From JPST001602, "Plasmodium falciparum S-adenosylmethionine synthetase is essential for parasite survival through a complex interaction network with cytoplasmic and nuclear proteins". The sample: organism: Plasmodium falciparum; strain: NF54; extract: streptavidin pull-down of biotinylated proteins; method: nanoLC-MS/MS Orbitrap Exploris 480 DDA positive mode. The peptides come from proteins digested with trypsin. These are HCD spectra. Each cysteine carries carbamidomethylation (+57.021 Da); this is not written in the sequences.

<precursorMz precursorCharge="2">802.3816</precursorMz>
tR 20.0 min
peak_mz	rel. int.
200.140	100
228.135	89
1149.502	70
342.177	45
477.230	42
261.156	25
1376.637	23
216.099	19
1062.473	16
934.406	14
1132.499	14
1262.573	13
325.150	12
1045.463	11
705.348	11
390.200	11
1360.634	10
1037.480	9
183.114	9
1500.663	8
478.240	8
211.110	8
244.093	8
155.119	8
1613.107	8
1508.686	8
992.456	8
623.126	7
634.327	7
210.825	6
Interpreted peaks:
261.156  y(2)
390.200  y(3)
477.230  y(4)
705.348  y(6)
934.406  y(8)
1062.473  y(9)
1149.502  y(10)
1262.573  y(11)
1376.637  y(12)
228.135  b(2)
342.177  b(3)
211.110  b(2)-NH3
325.150  b(3)-NH3
200.140  a(2)
216.099  int SQ
244.093  int EN
Best hit: NLNISQNDEVSENK (prob. 99%)
PTMs: none; Molecular formula: C64H106N20O28; Mass error: +0.1 ppm; Bond coverage: 9 of 13; Measured neutral mass: 1602.749 Da